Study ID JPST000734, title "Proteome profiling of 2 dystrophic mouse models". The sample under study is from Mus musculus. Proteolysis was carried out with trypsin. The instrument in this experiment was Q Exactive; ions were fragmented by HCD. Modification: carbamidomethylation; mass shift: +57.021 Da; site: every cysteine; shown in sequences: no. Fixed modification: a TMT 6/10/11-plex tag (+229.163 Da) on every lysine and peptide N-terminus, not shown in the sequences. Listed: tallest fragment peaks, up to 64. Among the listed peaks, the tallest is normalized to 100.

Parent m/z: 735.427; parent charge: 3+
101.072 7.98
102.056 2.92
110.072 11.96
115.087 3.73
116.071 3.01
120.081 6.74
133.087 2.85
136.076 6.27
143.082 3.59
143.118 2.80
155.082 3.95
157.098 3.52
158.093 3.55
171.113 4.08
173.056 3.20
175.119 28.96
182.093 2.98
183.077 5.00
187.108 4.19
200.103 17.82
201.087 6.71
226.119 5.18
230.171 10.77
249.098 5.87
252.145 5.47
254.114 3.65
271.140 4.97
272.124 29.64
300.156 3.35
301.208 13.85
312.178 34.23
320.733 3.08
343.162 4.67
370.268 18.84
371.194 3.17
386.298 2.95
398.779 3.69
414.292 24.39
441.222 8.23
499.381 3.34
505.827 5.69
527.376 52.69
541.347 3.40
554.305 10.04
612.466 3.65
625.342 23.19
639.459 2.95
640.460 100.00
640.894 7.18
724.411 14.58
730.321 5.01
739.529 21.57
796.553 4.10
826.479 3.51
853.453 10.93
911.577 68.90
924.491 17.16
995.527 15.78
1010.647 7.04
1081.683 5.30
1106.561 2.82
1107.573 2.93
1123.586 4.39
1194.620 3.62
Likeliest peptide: ALLLVGDVAQAAEVAIEHR
How sure: 99%
Mods: only the fixed ones
Formula: C95[13C]4H167N26[15N]O29
Calculated monoisotopic mass: 2203.2528 Da
Bond coverage: 18 of 18
Taxon: Mus musculus
Order not shown by the fragments: none
Annotation:
175.12 → y1
312.18 → y2
441.22 → y3
554.31 → y4
625.34 → y5
724.41 → y6
853.45 → y7
924.49 → y8
995.53 → y9
1123.59 → y10
1194.62 → y11
301.21 → b1
414.29 → b2
527.38 → b3
640.46 → b4
739.53 → b5
796.55 → b6
911.58 → b7
1010.65 → b8
1081.68 → b9
158.09 → y1-NH3
1106.56 → y10-NH3
386.30 → a2
499.38 → a3
612.47 → a4
115.09 → int. AA-CO
143.08 → int. AA
143.12 → int. VA-CO
157.10 → int. VG
171.11 → int. VA
173.06 → int. GD
183.08 → int. AE-H2O
200.10 → int. AQ
201.09 → int. AE
271.14 → int. AQA
272.12 → int. VGD
300.16 → int. AEV
343.16 → int. GDVA
371.19 → int. VGDV
101.07 → immonium Q
102.06 → immonium E
110.07 → immonium H
230.17 → intact tag
1107.57 → y10-NH3 M+1